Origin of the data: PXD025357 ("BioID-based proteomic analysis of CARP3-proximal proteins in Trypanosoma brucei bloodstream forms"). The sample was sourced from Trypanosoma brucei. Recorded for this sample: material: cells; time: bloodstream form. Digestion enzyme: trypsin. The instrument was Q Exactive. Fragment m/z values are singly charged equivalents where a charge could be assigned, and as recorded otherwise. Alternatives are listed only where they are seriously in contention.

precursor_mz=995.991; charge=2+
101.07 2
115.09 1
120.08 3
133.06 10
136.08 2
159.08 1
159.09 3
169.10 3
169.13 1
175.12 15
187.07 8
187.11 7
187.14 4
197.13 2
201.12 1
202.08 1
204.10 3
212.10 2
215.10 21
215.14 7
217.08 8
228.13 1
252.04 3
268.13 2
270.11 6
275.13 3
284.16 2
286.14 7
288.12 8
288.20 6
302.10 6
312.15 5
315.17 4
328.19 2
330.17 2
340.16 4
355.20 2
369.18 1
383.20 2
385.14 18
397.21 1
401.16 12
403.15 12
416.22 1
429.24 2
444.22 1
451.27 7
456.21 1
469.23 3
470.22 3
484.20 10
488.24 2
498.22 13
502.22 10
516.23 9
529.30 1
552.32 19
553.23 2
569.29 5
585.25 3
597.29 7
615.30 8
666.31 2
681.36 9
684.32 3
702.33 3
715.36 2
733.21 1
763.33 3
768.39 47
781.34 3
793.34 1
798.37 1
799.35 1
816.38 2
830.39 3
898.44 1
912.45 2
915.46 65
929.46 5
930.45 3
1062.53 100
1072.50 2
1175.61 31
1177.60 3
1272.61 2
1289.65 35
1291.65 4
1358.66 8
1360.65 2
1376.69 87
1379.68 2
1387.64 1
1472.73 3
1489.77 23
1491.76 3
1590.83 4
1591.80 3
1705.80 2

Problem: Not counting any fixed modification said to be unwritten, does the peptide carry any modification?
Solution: No, none.

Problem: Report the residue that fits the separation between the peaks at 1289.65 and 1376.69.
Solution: Observed 87.04, residue mass 87.03, matched to serine (S).

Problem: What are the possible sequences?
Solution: VDADTLSNLFFSETYLR (almost certain)

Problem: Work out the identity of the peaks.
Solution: {"120.08": "imm(F)", "136.08": "imm(Y)", "159.08": "int DA-CO", "175.12": "y1", "187.07": "int DA", "187.11": "a2", "187.14": "int TL-CO", "197.13": "int TL-H2O", "201.12": "int LS", "202.08": "int SN", "215.10": "b2", "215.14": "int TL", "217.08": "int DT", "228.13": "int NL", "268.13": "b3-H2O", "270.11": "int ADT-H2O", "286.14": "b3", "288.12": "int ADT", "288.20": "y2", "302.10": "int DAD", "312.15": "int DTL-H2O", "315.17": "int LSN", "330.17": "int DTL", "401.16": "b4", "403.15": "int DADT", "451.27": "y3", "484.20": "b5-H2O", "502.22": "b5", "552.32": "y4", "597.29": "b6-H2O", "615.30": "b6", "681.36": "y5", "684.32": "b7-H2O", "702.33": "b7", "768.39": "y6", "798.37": "b8-H2O", "799.35": "b8-NH3", "816.38": "b8", "898.44": "y7-NH3", "915.46": "y7", "929.46": "b9", "1062.53": "y8", "1175.61": "y9", "1289.65": "y10", "1376.69": "y11", "1472.73": "y12-NH3", "1489.77": "y12", "1590.83": "y13"}

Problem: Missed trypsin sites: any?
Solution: Zero missed sites.